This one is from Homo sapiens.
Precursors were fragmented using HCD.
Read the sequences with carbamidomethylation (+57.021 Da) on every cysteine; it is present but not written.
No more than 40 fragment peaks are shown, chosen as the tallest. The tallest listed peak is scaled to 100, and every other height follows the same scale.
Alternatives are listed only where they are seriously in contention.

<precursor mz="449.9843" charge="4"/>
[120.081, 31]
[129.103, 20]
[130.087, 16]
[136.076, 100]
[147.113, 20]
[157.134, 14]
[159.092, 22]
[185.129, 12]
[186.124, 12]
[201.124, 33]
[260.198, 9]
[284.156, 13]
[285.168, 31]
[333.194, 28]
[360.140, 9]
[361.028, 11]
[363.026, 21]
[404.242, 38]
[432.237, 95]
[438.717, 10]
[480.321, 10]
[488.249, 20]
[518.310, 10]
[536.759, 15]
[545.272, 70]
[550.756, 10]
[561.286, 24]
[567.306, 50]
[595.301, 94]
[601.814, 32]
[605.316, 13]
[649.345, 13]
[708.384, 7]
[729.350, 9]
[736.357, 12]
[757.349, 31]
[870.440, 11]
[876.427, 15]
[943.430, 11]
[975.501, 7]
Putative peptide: RQFYINVEREEWK
Confidence in the match: confident
Modifications: none; Formula: C82H121N23O23; Mass error: +4.2 ppm; Protein: Eukaryotic initiation factor 4A-I (EIF4A1, P60842); Position in protein: 247-259; Order not shown by the fragments: R1-Q2, E8-E11
Annotation:
mz,ion
120.081,F immonium
129.103,y1-H2O
130.087,y1-NH3
136.076,Y immonium
147.113,y1
159.092,W immonium
285.168,b2
333.194,y2
404.242,a3
432.237,b3
438.717,y6^2
488.249,y7^2
536.759,y8-NH3^2
545.272,y8^2
567.306,a4
595.301,b4
601.814,y9^2
708.384,b5
876.427,y6
975.501,y7